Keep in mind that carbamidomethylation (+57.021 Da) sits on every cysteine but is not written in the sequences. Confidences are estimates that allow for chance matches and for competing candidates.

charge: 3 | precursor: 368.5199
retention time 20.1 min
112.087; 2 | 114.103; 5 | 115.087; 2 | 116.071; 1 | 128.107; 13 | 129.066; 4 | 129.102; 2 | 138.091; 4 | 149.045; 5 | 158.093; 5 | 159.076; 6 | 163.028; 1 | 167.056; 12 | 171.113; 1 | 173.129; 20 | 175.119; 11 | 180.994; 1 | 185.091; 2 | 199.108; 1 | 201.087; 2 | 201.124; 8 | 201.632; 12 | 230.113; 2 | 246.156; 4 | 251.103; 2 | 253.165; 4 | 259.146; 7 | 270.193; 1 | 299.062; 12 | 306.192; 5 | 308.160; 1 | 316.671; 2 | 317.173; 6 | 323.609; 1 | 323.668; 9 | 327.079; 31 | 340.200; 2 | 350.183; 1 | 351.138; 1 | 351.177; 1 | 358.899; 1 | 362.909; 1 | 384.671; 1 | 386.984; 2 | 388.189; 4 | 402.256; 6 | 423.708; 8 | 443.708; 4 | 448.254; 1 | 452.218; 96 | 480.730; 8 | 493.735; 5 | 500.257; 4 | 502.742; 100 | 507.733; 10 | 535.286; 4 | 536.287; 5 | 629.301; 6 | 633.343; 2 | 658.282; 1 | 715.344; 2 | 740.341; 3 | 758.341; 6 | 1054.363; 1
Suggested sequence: VTGAEEDRAR (confident, 99%)
Modifications: none
Formula: C43H74N16O18
Theoretical neutral mass: 1102.5367 Da
Error: +1.1 ppm
Intensity explained: 67%
Cleavages seen: 9 of 9
Organism: Homo sapiens
Order taken from the database: none
Assignments:
175.12 → y1
246.16 → y2
402.26 → y3
201.63 → y3++
259.15 → y4++
323.67 → y5++
388.19 → y6++
423.71 → y7++
452.22 → y8++
502.74 → y9++
201.12 → b2
158.09 → y1-NH3
500.26 → y4-NH3
629.30 → y5-NH3
758.34 → y6-NH3
443.71 → y8-NH3++
493.74 → y9-H2O++
173.13 → a2
129.07 → internal-GA
159.08 → internal-TG
201.09 → internal-AE
230.11 → internal-TGA
112.09 → imm R-NH3

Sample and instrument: Taxonomy: Homo sapiens. Fragmentation technique: HCD.